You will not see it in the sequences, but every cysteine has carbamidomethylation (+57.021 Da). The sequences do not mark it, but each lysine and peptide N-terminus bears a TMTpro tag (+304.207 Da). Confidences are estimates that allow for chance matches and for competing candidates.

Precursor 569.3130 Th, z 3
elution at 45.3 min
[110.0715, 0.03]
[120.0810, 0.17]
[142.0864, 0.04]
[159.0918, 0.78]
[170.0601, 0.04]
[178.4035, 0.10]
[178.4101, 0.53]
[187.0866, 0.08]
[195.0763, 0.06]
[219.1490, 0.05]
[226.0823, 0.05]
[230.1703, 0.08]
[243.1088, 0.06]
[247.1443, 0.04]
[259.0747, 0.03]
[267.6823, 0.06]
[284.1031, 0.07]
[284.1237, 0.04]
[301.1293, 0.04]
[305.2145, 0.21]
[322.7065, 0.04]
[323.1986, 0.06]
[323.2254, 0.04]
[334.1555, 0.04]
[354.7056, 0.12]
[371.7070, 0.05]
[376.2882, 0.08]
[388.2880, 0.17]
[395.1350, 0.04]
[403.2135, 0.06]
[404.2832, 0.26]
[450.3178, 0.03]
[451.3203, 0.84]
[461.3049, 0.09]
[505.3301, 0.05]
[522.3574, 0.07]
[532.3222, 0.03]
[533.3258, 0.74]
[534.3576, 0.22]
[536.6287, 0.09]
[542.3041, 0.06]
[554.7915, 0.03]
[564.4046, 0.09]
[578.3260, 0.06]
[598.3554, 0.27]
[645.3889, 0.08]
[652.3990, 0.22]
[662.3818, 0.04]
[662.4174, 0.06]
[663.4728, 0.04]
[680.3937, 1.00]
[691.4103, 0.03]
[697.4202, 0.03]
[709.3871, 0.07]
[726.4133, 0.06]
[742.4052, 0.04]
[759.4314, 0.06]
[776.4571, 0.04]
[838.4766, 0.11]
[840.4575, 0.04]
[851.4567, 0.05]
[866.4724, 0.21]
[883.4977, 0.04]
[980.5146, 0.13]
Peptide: VEFWNQM[+15.9949]K
Match confidence: 99%
Modified residues: oxidation on M7; Formula: C66[13C]14H122N14[15N]4O20S; Cleavages seen: 7 of 7; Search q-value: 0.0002; From protein: Transmembrane protein 101 (TMEM101, Q96IK0); Residues: 231-238; Observed mass: 1704.917 Da; Residues the ladder does not order: none
Matched peaks:
120.0810  imm(F)
159.0918  imm(W)
243.1088  internal-NQ
301.1293  internal-WN
305.2145  whole tag
334.1555  internal-FW
376.2882  a1
404.2832  b1
451.3203  y1
505.3301  a2
533.3258  b2
534.3576  y2-CH4SO
598.3554  y2
652.3990  a3
662.3818  b3-H2O
662.4174  y3-CH4SO
680.3937  b3
709.3871  y3-NH3
726.4133  y3
776.4571  y4-CH4SO
838.4766  a4
840.4575  y4
866.4724  b4
980.5146  b5

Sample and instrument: Sample from Homo sapiens. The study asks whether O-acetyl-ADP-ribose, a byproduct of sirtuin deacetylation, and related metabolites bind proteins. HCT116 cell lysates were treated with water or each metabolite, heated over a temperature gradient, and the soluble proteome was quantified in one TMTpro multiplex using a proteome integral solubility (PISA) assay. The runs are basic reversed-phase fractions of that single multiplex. The sample: strain: HCT116; material: cell lysate; extract: soluble fraction after 48-58 °C heat gradient; multiplexed treatments: water control, O-acetyl-ADP-ribose, ADP-ribose, nicotinamide, NAD, AMP (1 mM each). Digestion was done with trypsin. These are HCD spectra acquired on Orbitrap Fusion Lumos.